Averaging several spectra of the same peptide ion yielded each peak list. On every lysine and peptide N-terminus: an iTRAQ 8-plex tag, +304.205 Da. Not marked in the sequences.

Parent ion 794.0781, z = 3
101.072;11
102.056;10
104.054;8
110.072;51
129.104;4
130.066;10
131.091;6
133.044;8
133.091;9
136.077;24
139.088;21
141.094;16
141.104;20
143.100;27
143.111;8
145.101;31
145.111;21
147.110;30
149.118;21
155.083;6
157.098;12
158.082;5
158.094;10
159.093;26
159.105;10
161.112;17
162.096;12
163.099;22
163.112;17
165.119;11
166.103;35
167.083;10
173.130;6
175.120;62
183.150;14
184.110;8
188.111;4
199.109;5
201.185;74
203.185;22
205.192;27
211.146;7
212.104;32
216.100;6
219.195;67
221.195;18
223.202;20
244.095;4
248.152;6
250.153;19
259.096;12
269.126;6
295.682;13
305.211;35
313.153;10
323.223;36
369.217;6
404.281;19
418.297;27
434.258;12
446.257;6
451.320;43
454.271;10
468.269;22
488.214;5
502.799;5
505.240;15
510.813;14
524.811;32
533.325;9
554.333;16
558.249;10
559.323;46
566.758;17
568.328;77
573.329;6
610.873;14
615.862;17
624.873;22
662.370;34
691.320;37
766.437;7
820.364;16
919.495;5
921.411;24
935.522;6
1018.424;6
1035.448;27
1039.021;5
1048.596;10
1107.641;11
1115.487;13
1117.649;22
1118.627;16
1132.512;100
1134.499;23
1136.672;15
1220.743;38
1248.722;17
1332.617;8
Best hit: ERFPTLSLPNTEWNSER
ID confidence: secure
Mods: only the fixed ones
Calculated mass: 2379.2126 Da
Backbone bonds with an ion: 13 of 16
Protein match: UDP-4-amino-4-deoxy-L-arabinose--oxoglutarate aminotransferase (arnB, P77690)
Residues: 341-357
Protein's organism: Escherichia coli
Residues the ladder does not order: P4-T5, N14-E16
Ions assigned: 1132.512: y9, 568.328: b7^2, 175.120: y1, 559.323: b7-H2O^2, 1220.743: a8, 691.320: y5, 305.211: intact tag, 524.811: b6^2, 1035.448: y8, 159.093: immonium W, 921.411: y7, 468.269: b5^2, 624.873: b8^2, 1117.649: b7-H2O, 1248.722: b8, 615.862: b8-H2O^2, 566.758: y9^2, 1118.627: b7-NH3, 820.364: y6, 505.240: y4, 1115.487: y9-NH3, 295.682: b2^2, 434.258: b1, 313.153: int(PNT), 158.094: y1-NH3, 558.249: y9-NH3^2, 102.056: immonium E, 1332.617: y11, 935.522: b5, 573.329: b2-NH3, 1018.424: y8-NH3, 369.217: b3^2, 488.214: y4-NH3

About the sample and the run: Organism of origin: Escherichia coli. MS2 fragmentation method: HCD.